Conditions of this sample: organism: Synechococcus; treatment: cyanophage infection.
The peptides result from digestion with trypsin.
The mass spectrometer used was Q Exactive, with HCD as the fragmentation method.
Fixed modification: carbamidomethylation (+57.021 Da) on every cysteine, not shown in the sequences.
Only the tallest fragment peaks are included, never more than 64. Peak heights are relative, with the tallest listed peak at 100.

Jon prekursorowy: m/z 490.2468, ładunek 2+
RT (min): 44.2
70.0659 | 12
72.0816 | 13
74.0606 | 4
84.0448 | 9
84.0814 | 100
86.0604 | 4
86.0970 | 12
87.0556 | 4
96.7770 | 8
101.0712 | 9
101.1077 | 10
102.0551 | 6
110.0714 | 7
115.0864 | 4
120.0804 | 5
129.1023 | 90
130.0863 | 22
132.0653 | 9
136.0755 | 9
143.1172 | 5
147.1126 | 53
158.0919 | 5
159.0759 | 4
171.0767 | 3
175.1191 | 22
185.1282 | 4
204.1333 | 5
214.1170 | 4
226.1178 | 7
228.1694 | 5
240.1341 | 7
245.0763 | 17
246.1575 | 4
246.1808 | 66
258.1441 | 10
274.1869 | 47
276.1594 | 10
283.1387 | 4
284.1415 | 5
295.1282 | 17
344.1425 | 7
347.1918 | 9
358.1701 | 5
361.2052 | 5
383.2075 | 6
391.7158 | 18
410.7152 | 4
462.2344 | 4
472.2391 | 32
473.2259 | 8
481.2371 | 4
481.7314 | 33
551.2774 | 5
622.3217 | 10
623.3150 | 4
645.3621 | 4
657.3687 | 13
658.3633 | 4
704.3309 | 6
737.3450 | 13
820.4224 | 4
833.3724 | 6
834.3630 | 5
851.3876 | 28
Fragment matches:
- y1 +K, 147.1126
- y2 +E, 276.1594
- y3 +A, 347.1918
- y5 +GF, 551.2774
- y6 +A, 622.3217
- y7 +D, 737.3450
- y8 +N, 851.3876
- b3 +KND, 358.1701
- b7, 704.3309
- b8 +E, 833.3724
- y1-H2O, 129.1023
- y1-NH3, 130.0863
- y2-H2O, 258.1441
- y8-NH3, 834.3630
- b2-NH3, 226.1178
- a1, 101.1077
- parent-H2O²⁺, 481.2371
- parent-NH3²⁺, 481.7314
- immonium E-H2O, 84.0448
- immonium K-NH3, 84.0814
- immonium N, 87.0556
- immonium E, 102.0551
- immonium F, 120.0804
Peptide call: KNDAGFAEK
How sure: 99%
PTMs: none
Theoretical neutral mass: 978.4771 Da
Backbone bonds with an ion: 7 of 8
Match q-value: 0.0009